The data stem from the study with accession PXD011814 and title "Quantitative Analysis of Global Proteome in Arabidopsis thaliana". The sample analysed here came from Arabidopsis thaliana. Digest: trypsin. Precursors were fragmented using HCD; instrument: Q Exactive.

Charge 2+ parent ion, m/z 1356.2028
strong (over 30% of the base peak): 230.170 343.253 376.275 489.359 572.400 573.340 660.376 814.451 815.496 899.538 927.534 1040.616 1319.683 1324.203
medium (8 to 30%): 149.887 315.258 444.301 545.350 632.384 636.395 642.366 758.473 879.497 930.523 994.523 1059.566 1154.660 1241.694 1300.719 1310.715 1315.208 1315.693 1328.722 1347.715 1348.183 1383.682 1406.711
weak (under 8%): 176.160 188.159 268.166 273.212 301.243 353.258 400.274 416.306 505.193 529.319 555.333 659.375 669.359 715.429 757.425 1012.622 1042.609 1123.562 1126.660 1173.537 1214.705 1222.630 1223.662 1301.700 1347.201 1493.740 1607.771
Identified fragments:
ion	m/z
y1	376.28
y2	489.36
y3	636.40
y5	879.50
y6	994.52
y7	1123.56
y9	1383.68
b1	343.25
b2	444.30
b3	573.34
b4	660.38
b5	757.43
b6	814.45
b7	927.53
b8	1040.62
b9	1154.66
b10	1241.69
b11	1328.72
y3-CH4SO	572.40
y4-CH4SO	758.47
y5-CH4SO	815.50
y6-CH4SO	930.52
y7-CH4SO	1059.57
y8-CH4SO	1222.63
y9-CH4SO	1319.68
y10-CH4SO	1406.71
y11-CH4SO	1493.74
b3-H2O	555.33
b4-H2O	642.37
b11-H2O	1310.72
a1	315.26
a2	416.31
a3	545.35
a4	632.38
a7	899.54
a8	1012.62
a9	1126.66
precursor-CH4SO++	1324.20
precursor-H2O++	1347.20
internal-PGL	268.17
internal-PYED	505.19
whole tag	230.17
precursor-H2O++ iso1	1347.72
Potential peptides:
1. [+229.1629]-LTESPGLINSSPYEDGWM[+15.9949]IK[+229.1629], probability 99%
Mods: a TMT 6/10/11-plex tag on the N-terminus, oxidation on M18 and a TMT 6/10/11-plex tag on K20
Mass error: -0.7 ppm
Backbone bonds with an ion: 17 of 19
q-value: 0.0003
Measured neutral mass: 2710.391 Da
Order not fixed by the main ion series: P12-Y13, G16-W17